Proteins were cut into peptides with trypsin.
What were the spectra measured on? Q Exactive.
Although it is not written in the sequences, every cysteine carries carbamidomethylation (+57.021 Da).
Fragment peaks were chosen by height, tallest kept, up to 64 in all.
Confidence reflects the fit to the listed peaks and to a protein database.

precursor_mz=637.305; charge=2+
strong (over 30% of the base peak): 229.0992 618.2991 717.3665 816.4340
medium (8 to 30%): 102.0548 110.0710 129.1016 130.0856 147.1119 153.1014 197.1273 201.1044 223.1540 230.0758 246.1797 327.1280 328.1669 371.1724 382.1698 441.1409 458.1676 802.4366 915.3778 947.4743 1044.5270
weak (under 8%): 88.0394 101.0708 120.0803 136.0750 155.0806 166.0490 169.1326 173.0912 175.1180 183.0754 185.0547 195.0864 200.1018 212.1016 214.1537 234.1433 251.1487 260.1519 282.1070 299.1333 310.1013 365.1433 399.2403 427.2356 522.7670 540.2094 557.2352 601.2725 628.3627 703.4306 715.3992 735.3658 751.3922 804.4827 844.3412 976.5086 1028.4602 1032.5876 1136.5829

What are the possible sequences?
DNPMVVPVCSR, high

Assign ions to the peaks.
88.0394 (a(1)), 169.1326 (int. VP-CO), 175.1180 (y(1)), 197.1273 (int. VP), 201.1044 (int. PM-CO), 212.1016 (int. NP), 229.0992 (int. PM), 230.0758 (b(2)), 299.1333 (a(3)), 310.1013 (b(3)-NH3), 327.1280 (b(3)), 328.1669 (int. PMV), 427.2356 (int. PMVV), 441.1409 (b(4)-NH3), 458.1676 (b(4)), 522.7670 (y(9)++), 540.2094 (b(5)-NH3), 557.2352 (b(5)), 601.2725 (y(5)-NH3), 618.2991 (y(5)), 717.3665 (y(6)), 816.4340 (y(7)), 947.4743 (y(8)), 1044.5270 (y(9))

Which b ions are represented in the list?
b2, b3, b4 and b5.

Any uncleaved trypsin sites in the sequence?
No missed cleavages.

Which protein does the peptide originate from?
Valine--tRNA ligase (VARS1, A0A671YKS2), residues 662 to 672.